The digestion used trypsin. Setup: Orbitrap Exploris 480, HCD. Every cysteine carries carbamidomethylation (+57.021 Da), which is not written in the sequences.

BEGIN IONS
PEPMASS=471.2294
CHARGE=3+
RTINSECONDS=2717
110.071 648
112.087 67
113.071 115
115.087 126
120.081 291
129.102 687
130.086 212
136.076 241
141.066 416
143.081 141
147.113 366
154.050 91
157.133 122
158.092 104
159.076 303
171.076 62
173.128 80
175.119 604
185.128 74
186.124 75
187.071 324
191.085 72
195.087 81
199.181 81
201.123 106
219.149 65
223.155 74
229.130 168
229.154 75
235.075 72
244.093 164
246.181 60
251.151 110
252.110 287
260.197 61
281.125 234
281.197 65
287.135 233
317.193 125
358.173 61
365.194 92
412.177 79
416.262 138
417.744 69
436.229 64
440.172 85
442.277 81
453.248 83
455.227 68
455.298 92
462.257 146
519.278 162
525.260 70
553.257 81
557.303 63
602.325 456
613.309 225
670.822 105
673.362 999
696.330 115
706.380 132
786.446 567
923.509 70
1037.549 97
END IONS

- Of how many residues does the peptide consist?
  The peptide is 15 residues long.

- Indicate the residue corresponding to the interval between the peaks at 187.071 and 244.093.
  That is a gap of 57.022, so it matches glycine (G) (residue mass 57.021).

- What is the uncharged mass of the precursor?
  The value is 1410.666 Da, the product of (m/z − 1.00728) and 3.

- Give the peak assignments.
  110.07 [imm H] | 112.09 [imm R-NH3] | 115.09 [int AA-CO] | 143.08 [int AA] | 157.13 [int LA-CO] | 158.09 [y(1)-NH3] | 159.08 [a(2)] | 175.12 [y(1)] | 185.13 [int LA] | 187.07 [b(2)] | 195.09 [int GH] | 223.16 [int HL-CO] | 229.13 [y(2)-NH3] | 244.09 [b(3)] | 251.15 [int HL] | 252.11 [int GGH] | 317.19 [y(3)] | 365.19 [int GGHL] | 416.26 [y(4)] | 453.25 [y(9)-H2O 2+] | 462.26 [y(9) 2+] | 519.28 [y(11) 2+] | 602.33 [y(6)] | 613.31 [y(13) 2+] | 670.82 [y(14) 2+] | 673.36 [y(7)] | 786.45 [y(8)] | 923.51 [y(9)] | 1037.55 [y(11)]

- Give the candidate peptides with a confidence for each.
  ADGMGGHLAGEVAAR (almost certain, 99%)

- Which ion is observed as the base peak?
  That's y(7) at m/z 673.362, in other words the last 7 residues (AGEVAAR), charge 1+.

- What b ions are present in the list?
  b2 and b3.

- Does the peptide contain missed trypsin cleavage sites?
  None.

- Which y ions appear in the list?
  y1, y3, y4, y6, y7, y8, y9, y11, y13 and y14.